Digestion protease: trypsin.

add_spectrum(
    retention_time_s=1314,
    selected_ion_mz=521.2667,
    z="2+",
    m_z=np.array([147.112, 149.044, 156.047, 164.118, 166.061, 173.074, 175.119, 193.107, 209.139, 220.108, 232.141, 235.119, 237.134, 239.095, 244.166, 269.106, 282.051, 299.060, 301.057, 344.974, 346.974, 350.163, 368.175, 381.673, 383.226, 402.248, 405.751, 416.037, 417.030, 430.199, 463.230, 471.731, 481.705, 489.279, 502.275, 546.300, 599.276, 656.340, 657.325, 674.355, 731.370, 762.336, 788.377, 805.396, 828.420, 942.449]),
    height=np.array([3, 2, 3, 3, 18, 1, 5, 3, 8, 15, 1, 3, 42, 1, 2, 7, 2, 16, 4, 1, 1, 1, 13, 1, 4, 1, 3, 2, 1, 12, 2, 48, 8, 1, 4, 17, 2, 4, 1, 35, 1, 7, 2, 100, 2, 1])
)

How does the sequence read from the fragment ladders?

Neutral precursor mass: 1040.519 Da, from m/z 521.2667 at charge 2+.

y series, reading in from the C-terminus, initial value water plus a proton (19.018):
y1 175.119: +156.101 = R
y2 232.141: +57.022 = G
y4 402.248: +170.107 = tentatively A + V, or G + L/I, order unknown
y5 489.279: +87.031 = S
y6 546.300: +57.021 = G
y7 674.355: +128.055 = Q
y8 805.396: +131.041 = M
y9 942.449: +137.053 = H
Last y ion to MH+: 99.08 = V

The b ladder begins at 1.007 (a proton) and is read from the N-terminus:
b2 237.134: +236.127 = tentatively H + V, order unknown
b3 368.175: +131.041 = M

Combined: VHMQGS(170.107 Da)GR. These steps give only the mass of each gap.

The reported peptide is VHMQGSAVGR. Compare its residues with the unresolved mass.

170.107 Da is AV, whose residues add up to 170.106.
The peptide's calculated mass is 1040.519 Da.

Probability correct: 99%
Fragment ions: {"175.119": "y1", "209.139": "a2", "232.141": "y2", "237.134": "b2", "269.106": "internal HM", "350.163": "b3-H2O", "368.175": "b3", "402.248": "y4", "471.731": "y9(2+)", "489.279": "y5", "546.300": "y6", "656.340": "y7-H2O", "657.325": "y7-NH3", "674.355": "y7", "788.377": "y8-NH3", "805.396": "y8", "942.449": "y9"}